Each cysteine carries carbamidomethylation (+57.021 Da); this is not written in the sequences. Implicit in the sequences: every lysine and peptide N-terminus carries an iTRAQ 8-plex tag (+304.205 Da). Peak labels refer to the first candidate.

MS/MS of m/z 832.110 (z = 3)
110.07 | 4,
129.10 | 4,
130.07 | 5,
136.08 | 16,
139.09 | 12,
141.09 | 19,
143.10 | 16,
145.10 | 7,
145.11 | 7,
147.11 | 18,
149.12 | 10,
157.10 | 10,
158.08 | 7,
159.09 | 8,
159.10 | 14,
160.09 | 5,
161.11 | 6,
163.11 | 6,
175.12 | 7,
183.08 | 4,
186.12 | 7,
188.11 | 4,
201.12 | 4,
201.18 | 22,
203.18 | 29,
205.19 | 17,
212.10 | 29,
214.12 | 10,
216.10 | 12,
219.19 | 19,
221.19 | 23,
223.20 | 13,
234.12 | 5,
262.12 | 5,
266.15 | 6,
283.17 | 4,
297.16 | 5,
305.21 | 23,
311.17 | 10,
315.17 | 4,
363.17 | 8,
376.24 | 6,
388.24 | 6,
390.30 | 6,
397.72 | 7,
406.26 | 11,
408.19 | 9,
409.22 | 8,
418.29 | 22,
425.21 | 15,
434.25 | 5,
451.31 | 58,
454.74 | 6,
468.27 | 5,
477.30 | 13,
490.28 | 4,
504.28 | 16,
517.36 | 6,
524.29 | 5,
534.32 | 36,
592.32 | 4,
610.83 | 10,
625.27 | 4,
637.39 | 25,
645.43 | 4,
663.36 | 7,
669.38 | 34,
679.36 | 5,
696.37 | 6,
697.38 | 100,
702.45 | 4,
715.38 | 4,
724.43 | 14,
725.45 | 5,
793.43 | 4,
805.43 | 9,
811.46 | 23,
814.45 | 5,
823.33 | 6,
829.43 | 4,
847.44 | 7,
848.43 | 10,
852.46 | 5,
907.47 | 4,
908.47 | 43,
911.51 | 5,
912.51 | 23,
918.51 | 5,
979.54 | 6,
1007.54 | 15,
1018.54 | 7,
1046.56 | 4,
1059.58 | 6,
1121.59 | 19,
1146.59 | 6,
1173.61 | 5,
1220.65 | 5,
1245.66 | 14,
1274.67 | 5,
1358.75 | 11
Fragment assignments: 697.38 = b4 | 451.31 = y1 | 908.47 = b6 | 534.32 = b3 | 669.38 = a4 | 637.39 = y2 | 811.46 = y4 | 912.51 = y5 | 1121.59 = b8 | 136.08 = immonium Y | 1007.54 = b7 | 425.21 = internal PNVN | 724.43 = y3 | 477.30 = b2 | 406.26 = b1 | 311.17 = internal PNV | 159.09 = immonium W | 363.17 = internal TNF | 397.72 = y4-NH3^2+ | 1059.58 = y6 | 1173.61 = y7 | 1274.67 = y8 | 297.16 = internal NVT-H2O | 1220.65 = b9 | 679.36 = b4-H2O | 315.17 = internal NVT
Peptide call: TAGYPNVNVTNFTSSWK, 99%
PTMs: only the fixed ones
Intensity explained: 44%
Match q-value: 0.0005
Neutral mass: 2493.308 Da
Residues whose order the peaks leave open: P5-N6

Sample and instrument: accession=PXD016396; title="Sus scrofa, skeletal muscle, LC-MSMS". The sample under study is from Sus scrofa domesticus. Recorded for this sample: run type: fraction series; strain: Duroc x Landrace x Large White crossbred; material: longissimus dorsi skeletal muscle; multiplexed diets: control (1.31% lysine), lysine deficiency (0.83% lysine), lysine rescue, pooled reference; fraction: 10. Enzyme used for proteolysis: trypsin. Mass spectrometer: Orbitrap Fusion. Fragmentation method: HCD.